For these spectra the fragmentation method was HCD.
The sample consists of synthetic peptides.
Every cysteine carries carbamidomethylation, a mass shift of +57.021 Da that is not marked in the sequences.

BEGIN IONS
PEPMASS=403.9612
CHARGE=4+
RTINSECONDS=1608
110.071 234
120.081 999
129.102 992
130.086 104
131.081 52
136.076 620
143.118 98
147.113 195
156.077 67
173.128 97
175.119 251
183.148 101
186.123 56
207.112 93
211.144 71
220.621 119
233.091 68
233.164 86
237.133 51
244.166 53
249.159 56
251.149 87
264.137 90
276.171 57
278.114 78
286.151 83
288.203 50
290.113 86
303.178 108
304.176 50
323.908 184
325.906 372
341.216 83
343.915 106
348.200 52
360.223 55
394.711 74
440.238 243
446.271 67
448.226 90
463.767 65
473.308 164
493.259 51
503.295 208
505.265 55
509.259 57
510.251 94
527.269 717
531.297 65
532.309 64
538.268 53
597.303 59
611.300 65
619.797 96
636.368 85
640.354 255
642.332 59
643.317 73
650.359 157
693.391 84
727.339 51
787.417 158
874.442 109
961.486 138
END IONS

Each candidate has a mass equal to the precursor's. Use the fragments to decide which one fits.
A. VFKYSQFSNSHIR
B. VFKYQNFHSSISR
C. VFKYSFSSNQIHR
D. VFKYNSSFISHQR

The answer is D. The b and y ions that match come to 5 for A, 4 for B, 4 for C and 12 for D.

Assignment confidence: high
Identified fragments: 175.119 is y1, 303.178 is y2, 440.238 is y3, 220.621 is y3++, 527.269 is y4, 264.137 is y4++, 640.354 is y5, 787.417 is y6, 874.442 is y7, 961.486 is y8, 538.268 is y9++, 619.797 is y10++, 286.151 is y2-NH3, 509.259 is y4-H2O, 276.171 is internal FK, 278.114 is internal YN, 110.071 is H immonium, 120.081 is F immonium, 136.076 is Y immonium